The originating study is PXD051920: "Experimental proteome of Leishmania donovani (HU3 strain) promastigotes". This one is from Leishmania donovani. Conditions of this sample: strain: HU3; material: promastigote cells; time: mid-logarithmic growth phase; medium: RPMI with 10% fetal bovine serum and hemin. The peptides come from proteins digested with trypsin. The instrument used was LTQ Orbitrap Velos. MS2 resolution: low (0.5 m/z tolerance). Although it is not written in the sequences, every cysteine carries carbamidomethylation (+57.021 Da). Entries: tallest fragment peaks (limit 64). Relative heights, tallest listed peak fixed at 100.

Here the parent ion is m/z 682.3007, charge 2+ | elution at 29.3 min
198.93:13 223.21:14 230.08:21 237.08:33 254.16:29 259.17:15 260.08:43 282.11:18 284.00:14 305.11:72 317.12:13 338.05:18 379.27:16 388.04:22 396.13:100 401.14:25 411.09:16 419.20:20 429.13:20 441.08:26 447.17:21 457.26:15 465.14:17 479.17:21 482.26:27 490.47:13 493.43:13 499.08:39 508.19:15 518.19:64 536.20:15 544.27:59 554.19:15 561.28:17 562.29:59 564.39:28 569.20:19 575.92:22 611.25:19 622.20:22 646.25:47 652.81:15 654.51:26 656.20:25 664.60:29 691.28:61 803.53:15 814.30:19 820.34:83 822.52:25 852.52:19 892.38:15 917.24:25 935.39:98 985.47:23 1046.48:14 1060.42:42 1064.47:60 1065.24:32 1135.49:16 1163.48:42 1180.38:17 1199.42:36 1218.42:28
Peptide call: EAVEDEEEQSAK 99%
Molecular formula: C54H86N14O27
Theoretical neutral mass: 1362.5787 Da
Intensity explained: 34%
Cleavages seen: 7 of 11
Marked peaks:
- 935.39: y8
- 820.34: y7
- 305.11: y3
- 691.28: y6
- 1064.47: y9
- 544.27: b5
- 562.29: y5
- 1163.48: y10
- 1199.42: b11-H2O
- 401.14: a4
- 429.13: b4
- 282.11: b3-H2O